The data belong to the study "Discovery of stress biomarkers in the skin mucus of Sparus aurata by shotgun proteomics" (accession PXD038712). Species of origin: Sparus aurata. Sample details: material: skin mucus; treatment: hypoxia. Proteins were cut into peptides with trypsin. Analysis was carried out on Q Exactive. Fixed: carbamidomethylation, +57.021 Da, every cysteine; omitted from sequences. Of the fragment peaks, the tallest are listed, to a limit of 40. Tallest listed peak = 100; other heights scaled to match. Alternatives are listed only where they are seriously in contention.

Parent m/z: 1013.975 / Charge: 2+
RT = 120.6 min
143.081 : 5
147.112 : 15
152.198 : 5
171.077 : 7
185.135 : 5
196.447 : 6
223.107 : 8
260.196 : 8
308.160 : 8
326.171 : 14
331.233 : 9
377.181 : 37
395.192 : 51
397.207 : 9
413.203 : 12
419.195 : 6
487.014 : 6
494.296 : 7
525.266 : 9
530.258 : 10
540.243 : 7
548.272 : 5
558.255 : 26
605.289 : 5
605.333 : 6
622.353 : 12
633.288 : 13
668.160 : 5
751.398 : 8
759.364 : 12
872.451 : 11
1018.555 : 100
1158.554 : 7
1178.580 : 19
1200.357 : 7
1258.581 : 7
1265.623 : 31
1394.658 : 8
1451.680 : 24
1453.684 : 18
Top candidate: [Gln->pyro-Glu]-QLTSYGESCPGLEQYAIK
Estimated probability: 99%
Lower-ranked matches: none
PTMs: cyclisation to pyroglutamate on the N-terminus; Elemental formula: C89H135N21O31S; Share of listed intensity explained: 69%; Source protein: T-complex protein 1 subunit theta (CCT8, A0A671WRU4); Protein positions: 422-439; Taxon: Sparus aurata; Precursor neutral mass: 2025.935 Da; Order not fixed by the main ion series: Q1-T3, P10-L12
Fragment assignments: 1018.555 [y9+]; 395.192 [b4-H2O+]; 1265.623 [y11+]; 558.255 [b5-H2O+]; 1451.680 [y13+]; 1178.580 [y10+]; 147.112 [y1+]; 326.171 [b3+]; 633.288 [b6+]; 622.353 [y5+]; 413.203 [b4+]; 525.266 [int(PGLEQ)]; 397.207 [int(PGLE)]; 331.233 [y3+]; 260.196 [y2+]; 751.398 [y6+]; 1394.658 [y12+]; 308.160 [b3-H2O+]; 494.296 [y4+]; 605.333 [y5-NH3+]; 605.289 [a6+]